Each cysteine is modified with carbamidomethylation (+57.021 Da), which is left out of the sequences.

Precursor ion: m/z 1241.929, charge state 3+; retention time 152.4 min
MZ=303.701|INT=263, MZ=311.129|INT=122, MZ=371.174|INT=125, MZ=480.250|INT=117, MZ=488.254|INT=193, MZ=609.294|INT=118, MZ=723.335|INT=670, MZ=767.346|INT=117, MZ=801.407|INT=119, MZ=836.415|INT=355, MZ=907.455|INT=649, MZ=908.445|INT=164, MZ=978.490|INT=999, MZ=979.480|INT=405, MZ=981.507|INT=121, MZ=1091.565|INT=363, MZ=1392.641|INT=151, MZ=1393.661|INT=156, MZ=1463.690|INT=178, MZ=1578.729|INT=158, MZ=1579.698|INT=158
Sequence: SIMGVMSLGVGQGADVTITAEGADADDAIAAINETMTK
Chance of being right: 0.90
Mods: none
Elemental formula: C154H259N41O59S3
Explained intensity: 74%
Backbone bonds with an ion: 11 of 37
Protein match: Phosphocarrier protein HPr (ptsH, P45596)
Location: 46-83
Residues the ladder does not order: S1-V5, M6-A23, D26-A28, T35-K38
Matched peaks: [(371.174, "b4-H2O"), (480.250, "y4"), (488.254, "b5"), (609.294, "y5"), (723.335, "y6"), (801.407, "b8-H2O"), (836.415, "y7"), (907.455, "y8"), (978.490, "y9"), (1091.565, "y10"), (1392.641, "y13"), (1463.690, "y14"), (1578.729, "y15")]

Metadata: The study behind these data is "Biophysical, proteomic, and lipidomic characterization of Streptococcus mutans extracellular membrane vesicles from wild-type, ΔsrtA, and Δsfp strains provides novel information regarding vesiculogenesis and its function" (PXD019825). Biological source: Streptococcus mutans serotype C. The sample: material: cytoplasmic membrane; medium: Terleckyj defined medium; genotype: sfp deletion. Peptides were generated by digestion with trypsin. These spectra were measured on Q Exactive HF.